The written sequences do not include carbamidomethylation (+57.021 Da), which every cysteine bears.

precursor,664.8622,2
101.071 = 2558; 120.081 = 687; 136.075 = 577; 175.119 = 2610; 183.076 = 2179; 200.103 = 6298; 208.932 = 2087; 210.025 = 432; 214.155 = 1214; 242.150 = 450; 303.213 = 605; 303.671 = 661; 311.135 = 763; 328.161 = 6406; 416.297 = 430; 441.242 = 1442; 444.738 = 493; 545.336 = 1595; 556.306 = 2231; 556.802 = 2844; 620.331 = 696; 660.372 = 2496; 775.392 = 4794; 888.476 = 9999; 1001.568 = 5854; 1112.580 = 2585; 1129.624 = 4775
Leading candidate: AQQIIDDELKR, 99%
PTMs: none; Formula: C56H97N17O20; Monoisotopic mass: 1327.7096 Da; Intensity explained: 93%; Bonds covered: 9 of 10; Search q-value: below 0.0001
Ions assigned:
101.071 = 2558 = imm(Q); 120.081 = 687 = ?; 136.075 = 577 = ?; 175.119 = 2610 = y_1; 183.076 = 2179 = b_2-NH3; 200.103 = 6298 = b_2; 208.932 = 2087 = ?; 210.025 = 432 = ?; 214.155 = 1214 = internal QI-CO; 242.150 = 450 = internal QI; 303.213 = 605 = y_2; 303.671 = 661 = ?; 311.135 = 763 = b_3-NH3; 328.161 = 6406 = b_3; 416.297 = 430 = y_3; 441.242 = 1442 = b_4; 444.738 = 493 = y_7++; 545.336 = 1595 = y_4; 556.306 = 2231 = y_9-H2O++; 556.802 = 2844 = y_9-NH3++; 620.331 = 696 = y_10-H2O++; 660.372 = 2496 = y_5; 775.392 = 4794 = y_6; 888.476 = 9999 = y_7; 1001.568 = 5854 = y_8; 1112.580 = 2585 = y_9-NH3; 1129.624 = 4775 = y_9

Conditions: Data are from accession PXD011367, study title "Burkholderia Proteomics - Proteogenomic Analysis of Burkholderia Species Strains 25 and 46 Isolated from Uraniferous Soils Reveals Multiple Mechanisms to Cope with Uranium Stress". The sample derives from Burkholderia sp. H5.7(2011). Sample details: strain: SRS-46; genome: SAMN08567954; material: cells; treatment: uranyl nitrate; dose: 1000 µM uranium; time: 1 day; medium: 4 M medium with 0.04% yeast extract. The digestion used trypsin. The data come from Q Exactive.